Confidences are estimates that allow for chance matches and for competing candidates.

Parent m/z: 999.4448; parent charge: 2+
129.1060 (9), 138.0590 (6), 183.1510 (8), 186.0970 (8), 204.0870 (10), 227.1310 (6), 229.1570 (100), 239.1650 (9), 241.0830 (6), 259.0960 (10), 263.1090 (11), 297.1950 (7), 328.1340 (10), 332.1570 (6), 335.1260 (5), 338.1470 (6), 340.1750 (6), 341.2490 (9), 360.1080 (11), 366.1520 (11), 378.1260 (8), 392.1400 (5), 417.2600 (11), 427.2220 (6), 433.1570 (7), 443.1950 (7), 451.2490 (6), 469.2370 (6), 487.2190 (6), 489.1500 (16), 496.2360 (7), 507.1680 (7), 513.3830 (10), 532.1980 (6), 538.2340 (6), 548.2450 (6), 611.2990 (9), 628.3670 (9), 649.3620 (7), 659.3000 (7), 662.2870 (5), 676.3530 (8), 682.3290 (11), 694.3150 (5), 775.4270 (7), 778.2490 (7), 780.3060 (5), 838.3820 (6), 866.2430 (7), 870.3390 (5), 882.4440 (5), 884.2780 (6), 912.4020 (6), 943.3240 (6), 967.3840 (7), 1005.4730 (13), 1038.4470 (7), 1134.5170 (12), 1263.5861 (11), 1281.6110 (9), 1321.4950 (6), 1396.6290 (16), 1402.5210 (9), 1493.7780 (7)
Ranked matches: {"KVLATDFDDEFDDEEPL": "99%"}
Elemental formula: C88H128N18O35; Precursor mass error: -2.0 ppm; Share of listed intensity explained: 35%; Bonds covered: 8 of 16; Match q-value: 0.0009; Protein: Formin-binding protein 1 (FNBP1, Q96RU3); Neutral mass: 1996.875 Da; Order taken from the database: K1-L3, A4-D6, D13-E15, P16-L17
Assigned peaks:
mz,ion
229.16,y(2)
1396.63,b(12)
1005.47,b(9)
1134.52,b(10)
1263.59,b(11)-H2O
1281.61,b(11)
341.25,b(3)
628.37,b(6)
378.13,internal DFD
507.17,internal FDDE
775.43,b(7)
469.24,y(4)-H2O

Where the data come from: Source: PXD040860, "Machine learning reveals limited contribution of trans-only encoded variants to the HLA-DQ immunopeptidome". The analysed material came from Homo sapiens. The sample: run type: fraction series; strain: IHW09084; material: HLA-homozygous B lymphoblastoid cells; medium: RPMI with 15% fetal bovine serum and sodium pyruvate; extract: HLA-DQ-bound peptides (SPVL3 antibody affinity eluate); fraction: RP-HPLC fraction 23. Sample preparation did not include digestion with a protease. Data acquired on TripleTOF 5600.